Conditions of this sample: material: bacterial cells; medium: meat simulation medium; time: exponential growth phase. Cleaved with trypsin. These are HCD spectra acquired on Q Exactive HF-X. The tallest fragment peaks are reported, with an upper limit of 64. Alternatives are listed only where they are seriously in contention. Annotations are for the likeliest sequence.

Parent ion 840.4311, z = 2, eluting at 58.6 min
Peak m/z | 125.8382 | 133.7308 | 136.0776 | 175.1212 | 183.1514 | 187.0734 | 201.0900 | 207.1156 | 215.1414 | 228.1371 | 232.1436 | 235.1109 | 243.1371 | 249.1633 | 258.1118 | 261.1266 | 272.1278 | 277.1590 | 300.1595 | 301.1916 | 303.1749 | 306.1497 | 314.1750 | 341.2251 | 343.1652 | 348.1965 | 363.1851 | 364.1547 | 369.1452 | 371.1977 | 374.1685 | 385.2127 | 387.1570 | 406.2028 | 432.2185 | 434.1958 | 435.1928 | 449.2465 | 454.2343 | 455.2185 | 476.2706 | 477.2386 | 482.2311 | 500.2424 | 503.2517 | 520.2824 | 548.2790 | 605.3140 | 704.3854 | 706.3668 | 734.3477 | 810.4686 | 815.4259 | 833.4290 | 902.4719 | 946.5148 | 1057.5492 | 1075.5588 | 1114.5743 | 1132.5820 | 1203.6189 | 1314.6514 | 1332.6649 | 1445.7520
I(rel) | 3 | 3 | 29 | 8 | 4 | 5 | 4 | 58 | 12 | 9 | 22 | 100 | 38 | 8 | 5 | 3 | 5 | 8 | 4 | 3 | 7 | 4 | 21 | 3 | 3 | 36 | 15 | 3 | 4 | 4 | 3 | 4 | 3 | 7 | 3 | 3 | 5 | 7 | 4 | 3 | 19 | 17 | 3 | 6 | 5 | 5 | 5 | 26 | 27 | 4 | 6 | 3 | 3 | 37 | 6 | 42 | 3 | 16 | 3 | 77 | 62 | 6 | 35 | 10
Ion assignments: 175.1212 -> y1 | 232.1436 -> y2 | 363.1851 -> y3 | 476.2706 -> y4 | 605.3140 -> y5 | 704.3854 -> y6 | 833.4290 -> y7 | 946.5148 -> y8 | 1075.5588 -> y9 | 1132.5820 -> y10 | 1203.6189 -> y11 | 1332.6649 -> y12 | 1445.7520 -> y13 | 235.1109 -> b2 | 348.1965 -> b3 | 477.2386 -> b4 | 548.2790 -> b5 | 734.3477 -> b7 | 815.4259 -> y7-H2O | 1057.5492 -> y9-H2O | 1114.5743 -> y10-H2O | 1314.6514 -> y12-H2O | 207.1156 -> a2 | 449.2465 -> a4 | 520.2824 -> a5 | 187.0734 -> internal GE | 201.0900 -> internal EA | 215.1414 -> internal LE-CO | 243.1371 -> internal LE | 249.1633 -> internal YL-CO | 258.1118 -> internal EAG | 277.1590 -> internal YL | 300.1595 -> internal GEL | 314.1750 -> internal LEA | 371.1977 -> internal LEAG | 387.1570 -> internal EAGE | 406.2028 -> internal YLE | 136.0776 -> imm. Y
Interpretation: AYLEAGELEVELMGR
Confidence: 0.99
Mods: none | Molecular formula: C73H118N18O25S | Calculated mass: 1678.8236 Da | Error: +14.3 ppm | Intensity explained: 88% | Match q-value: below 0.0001 | Protein: Glucose-1-phosphate thymidylyltransferase (rfbA, A0A2R7ZXY9) | Protein's organism: Carnobacterium divergens